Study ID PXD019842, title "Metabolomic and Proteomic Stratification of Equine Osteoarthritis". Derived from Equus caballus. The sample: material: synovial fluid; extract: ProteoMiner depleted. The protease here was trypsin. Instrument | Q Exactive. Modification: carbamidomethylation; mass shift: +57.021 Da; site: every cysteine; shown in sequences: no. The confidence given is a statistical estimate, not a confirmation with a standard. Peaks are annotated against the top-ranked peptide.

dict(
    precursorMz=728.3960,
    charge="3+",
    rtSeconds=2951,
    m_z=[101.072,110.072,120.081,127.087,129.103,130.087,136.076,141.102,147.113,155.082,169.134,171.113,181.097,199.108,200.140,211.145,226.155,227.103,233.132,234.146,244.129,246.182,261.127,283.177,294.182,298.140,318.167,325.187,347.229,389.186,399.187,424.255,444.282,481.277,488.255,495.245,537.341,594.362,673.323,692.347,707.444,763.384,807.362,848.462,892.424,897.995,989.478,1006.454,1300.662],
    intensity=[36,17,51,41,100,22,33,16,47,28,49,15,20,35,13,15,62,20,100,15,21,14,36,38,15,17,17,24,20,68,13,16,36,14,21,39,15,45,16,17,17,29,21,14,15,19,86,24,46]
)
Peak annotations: 101.072 = imm. Q; 129.103 = y1-H2O; 130.087 = y1-NH3; 147.113 = y1; 233.132 = a2; 246.182 = y2; 261.127 = b2; 283.177 = int GPK; 298.140 = int PEA; 325.187 = b3-CH4SO; 347.229 = y3; 389.186 = b3; 399.187 = int PEAT; 424.255 = b4-CH4SO; 488.255 = b4; 495.245 = y9^2; 537.341 = b5-CH4SO; 594.362 = b6-CH4SO; 692.347 = y6; 763.384 = y7; 848.462 = y16^2; 892.424 = y8; 897.995 = y17^2; 989.478 = y9; 1300.662 = y12
Potential peptides: {"M[+15.9949]LQVLGPKPTLPEATEDTVK": "99%"}
Modified residues: oxidation on M1 | Monoisotopic mass: 2182.1555 Da | Precursor mass error: +4.9 ppm | Intensity explained: 60% | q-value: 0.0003 | Organism: Equus caballus | Observed mass: 2182.166 Da | Termini: one end was not made by the enzyme | Stretches of unproven order: M1-L2, L5-K8, P9-L11, T15-D17